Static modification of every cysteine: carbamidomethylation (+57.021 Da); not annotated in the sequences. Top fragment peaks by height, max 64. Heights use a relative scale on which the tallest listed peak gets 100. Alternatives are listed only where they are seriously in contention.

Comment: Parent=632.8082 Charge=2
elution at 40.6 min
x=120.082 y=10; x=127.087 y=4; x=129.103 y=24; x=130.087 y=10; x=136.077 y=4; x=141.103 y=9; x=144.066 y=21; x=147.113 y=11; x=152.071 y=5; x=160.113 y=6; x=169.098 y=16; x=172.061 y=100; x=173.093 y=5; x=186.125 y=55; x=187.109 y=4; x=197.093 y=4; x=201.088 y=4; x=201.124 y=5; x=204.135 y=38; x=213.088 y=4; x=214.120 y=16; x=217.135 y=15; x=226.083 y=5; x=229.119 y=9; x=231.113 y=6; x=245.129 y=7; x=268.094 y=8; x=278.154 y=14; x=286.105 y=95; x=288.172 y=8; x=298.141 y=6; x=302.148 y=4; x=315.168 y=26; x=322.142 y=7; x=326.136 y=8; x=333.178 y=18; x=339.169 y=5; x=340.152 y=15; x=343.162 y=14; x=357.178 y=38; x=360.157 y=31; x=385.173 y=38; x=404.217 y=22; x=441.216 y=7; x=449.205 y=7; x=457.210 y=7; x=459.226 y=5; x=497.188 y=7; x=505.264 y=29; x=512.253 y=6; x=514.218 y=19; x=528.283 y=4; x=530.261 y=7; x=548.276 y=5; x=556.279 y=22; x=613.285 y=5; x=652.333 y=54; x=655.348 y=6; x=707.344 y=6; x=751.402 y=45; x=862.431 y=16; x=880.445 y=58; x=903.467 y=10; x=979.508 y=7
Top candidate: (ac)-ENVEVFTAEGK
Certainty: 0.99
Mods: acetylation on the N-terminus; Precursor mass error: +2.8 ppm; Share of listed intensity explained: 75%; Cleavages seen: 10 of 10; Observed mass: 1263.602 Da; Stretches of unproven order: none
Fragment ions:
x=120.082 y=10 <imm. F>; x=127.087 y=4 <unknown>; x=129.103 y=24 <y1-H2O>; x=130.087 y=10 <y1-NH3>; x=136.077 y=4 <unknown>; x=141.103 y=9 <unknown>; x=144.066 y=21 <a1>; x=147.113 y=11 <y1>; x=152.071 y=5 <unknown>; x=160.113 y=6 <unknown>; x=169.098 y=16 <unknown>; x=172.061 y=100 <b1>; x=173.093 y=5 <int. TA>; x=186.125 y=55 <y2-H2O>; x=187.109 y=4 <y2-NH3>; x=197.093 y=4 <unknown>; x=201.088 y=4 <int. AE>; x=201.124 y=5 <int. VE-CO>; x=204.135 y=38 <y2>; x=213.088 y=4 <unknown>; x=214.120 y=16 <int. NV>; x=217.135 y=15 <unknown>; x=226.083 y=5 <unknown>; x=229.119 y=9 <int. VE>; x=231.113 y=6 <unknown>; x=245.129 y=7 <unknown>; x=268.094 y=8 <b2-H2O>; x=278.154 y=14 <unknown>; x=286.105 y=95 <b2>; x=288.172 y=8 <unknown>; x=298.141 y=6 <unknown>; x=302.148 y=4 <unknown>; x=315.168 y=26 <y3-H2O>; x=322.142 y=7 <unknown>; x=326.136 y=8 <unknown>; x=333.178 y=18 <y3>; x=339.169 y=5 <unknown>; x=340.152 y=15 <unknown>; x=343.162 y=14 <int. NVE>; x=357.178 y=38 <a3>; x=360.157 y=31 <unknown>; x=385.173 y=38 <b3>; x=404.217 y=22 <y4>; x=441.216 y=7 <unknown>; x=449.205 y=7 <int. FTAE>; x=457.210 y=7 <unknown>; x=459.226 y=5 <unknown>; x=497.188 y=7 <b4-NH3>; x=505.264 y=29 <y5>; x=512.253 y=6 <unknown>; x=514.218 y=19 <b4>; x=528.283 y=4 <unknown>; x=530.261 y=7 <unknown>; x=548.276 y=5 <unknown>; x=556.279 y=22 <unknown>; x=613.285 y=5 <b5>; x=652.333 y=54 <y6>; x=655.348 y=6 <unknown>; x=707.344 y=6 <unknown>; x=751.402 y=45 <y7>; x=862.431 y=16 <y8-H2O>; x=880.445 y=58 <y8>; x=903.467 y=10 <unknown>; x=979.508 y=7 <y9>

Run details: The sample analysed here came from Homo sapiens. Fragmentation technique: HCD.